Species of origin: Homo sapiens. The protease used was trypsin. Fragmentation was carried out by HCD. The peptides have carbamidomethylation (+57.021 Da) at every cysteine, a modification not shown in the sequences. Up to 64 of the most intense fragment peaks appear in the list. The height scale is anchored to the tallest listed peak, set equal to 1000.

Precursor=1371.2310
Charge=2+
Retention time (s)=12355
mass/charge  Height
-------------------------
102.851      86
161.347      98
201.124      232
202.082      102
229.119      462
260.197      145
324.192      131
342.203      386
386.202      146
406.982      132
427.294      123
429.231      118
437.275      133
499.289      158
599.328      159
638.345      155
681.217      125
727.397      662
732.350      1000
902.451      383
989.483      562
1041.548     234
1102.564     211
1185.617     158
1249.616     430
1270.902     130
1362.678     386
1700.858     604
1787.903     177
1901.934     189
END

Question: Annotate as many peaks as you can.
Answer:
732.35	y7
727.40	b8
1700.86	y16
989.48	y10
229.12	b2
1249.62	y12
342.20	b3
1362.68	y13
902.45	y9
1041.55	b11
201.12	a2
1102.56	y11
1901.93	y18
1787.90	y17
599.33	b6
638.35	b7-H2O
386.20	int AINS
260.20	y2
437.28	b4-H2O
324.19	b3-H2O
202.08	int NS

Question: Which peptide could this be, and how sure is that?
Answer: EVILSGGAINSPQLLM[Oxidation]LSGIGNADDLK [99%]